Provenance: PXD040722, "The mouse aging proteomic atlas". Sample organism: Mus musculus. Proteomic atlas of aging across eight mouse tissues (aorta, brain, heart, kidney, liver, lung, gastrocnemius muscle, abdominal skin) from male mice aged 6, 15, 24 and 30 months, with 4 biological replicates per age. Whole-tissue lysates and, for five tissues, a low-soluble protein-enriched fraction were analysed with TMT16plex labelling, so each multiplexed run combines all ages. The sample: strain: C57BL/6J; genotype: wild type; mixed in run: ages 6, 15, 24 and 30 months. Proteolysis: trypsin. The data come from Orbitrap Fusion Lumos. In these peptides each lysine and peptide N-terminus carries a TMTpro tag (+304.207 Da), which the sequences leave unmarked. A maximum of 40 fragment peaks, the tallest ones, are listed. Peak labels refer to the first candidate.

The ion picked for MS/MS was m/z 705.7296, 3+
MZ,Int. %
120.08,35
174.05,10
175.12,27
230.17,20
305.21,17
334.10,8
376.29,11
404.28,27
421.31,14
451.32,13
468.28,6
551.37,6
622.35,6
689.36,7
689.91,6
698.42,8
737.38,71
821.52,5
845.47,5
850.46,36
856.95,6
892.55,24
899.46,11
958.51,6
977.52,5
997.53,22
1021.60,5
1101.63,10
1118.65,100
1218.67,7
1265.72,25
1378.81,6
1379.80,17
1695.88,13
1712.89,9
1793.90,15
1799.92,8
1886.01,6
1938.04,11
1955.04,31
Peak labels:
mz,ion
1118.65,y7
737.38,b3
850.46,b4
120.08,imm. F
175.12,y1
404.28,b1
1265.72,y8
892.55,y5
997.53,b5
305.21,cleaved tag
376.29,a1
1101.63,y7-NH3
334.10,internal W(diox)D
689.91,y9++
622.35,b2
1378.81,y9
1021.60,y6
821.52,y4
845.47,internal PEADK
Rank 1: VW(diox)DLFPEADKVR 90%
Modifications: dioxidation on W2
Formula: C85[13C]14H153N19[15N]4O27
Error: +0.6 ppm
Matched intensity: 66%
Bonds covered: 9 of 11
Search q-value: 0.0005
Taxon: Mus musculus
Residues whose order the peaks leave open: D9-V11